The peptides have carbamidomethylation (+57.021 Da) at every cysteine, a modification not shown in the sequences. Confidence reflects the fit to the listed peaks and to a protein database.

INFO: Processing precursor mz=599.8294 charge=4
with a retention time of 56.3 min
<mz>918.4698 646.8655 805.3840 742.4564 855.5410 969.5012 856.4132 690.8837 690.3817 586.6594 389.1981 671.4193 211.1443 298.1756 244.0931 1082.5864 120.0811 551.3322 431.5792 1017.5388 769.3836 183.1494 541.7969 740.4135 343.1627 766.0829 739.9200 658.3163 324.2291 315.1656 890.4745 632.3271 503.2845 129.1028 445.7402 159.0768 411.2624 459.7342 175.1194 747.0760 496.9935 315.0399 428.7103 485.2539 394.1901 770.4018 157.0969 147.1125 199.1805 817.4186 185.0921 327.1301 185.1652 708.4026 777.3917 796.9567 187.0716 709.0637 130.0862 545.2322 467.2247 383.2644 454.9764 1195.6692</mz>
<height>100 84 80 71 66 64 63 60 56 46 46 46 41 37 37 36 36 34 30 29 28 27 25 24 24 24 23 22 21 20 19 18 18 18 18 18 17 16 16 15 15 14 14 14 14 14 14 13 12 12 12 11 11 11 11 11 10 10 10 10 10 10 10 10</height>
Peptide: TGDDRLFLVSPLIISHEINQ[+0.9840]K (confidence 0.70); alternatively TGDDRLFLVSPLIISHEIN[+0.9840]QK (confidence 0.30)
Peak assignments under the best match: Imm-F (120.0811), y1-H2O (129.1028), y1-NH3 (130.0862), y1 (147.1125), internal-SP-CO (157.0969), b2 (159.0768), internal-PL-CO (183.1494), internal-SP (185.0921), internal-PL (211.1443), internal-NQ[+0.9840] (244.0931), internal-SPL (298.1756), internal-PLI (324.2291), b7-H2O(2+) (394.1901), internal-SPLI (411.2624), y7(2+) (428.7103), y11(3+) (431.5792), b8(2+) (459.7342), internal-ISHE (467.2247), y8(2+) (485.2539), y4 (503.2845), y9(2+) (541.7969), b5 (545.2322), y5 (632.3271), y11(2+) (646.8655), b6 (658.3163), y12(2+) (690.3817), y12(2+) 13C (690.8837), y18(3+) (708.4026), y13(2+) (739.9200), y6 (769.3836), a7 (777.3917), b7 (805.3840), y7 (856.4132), a8 (890.4745), b8 (918.4698), y8 (969.5012), b9 (1017.5388), y9 (1082.5864), y10 (1195.6692)

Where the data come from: The analysed material came from Homo sapiens. Fragmentation was done with HCD.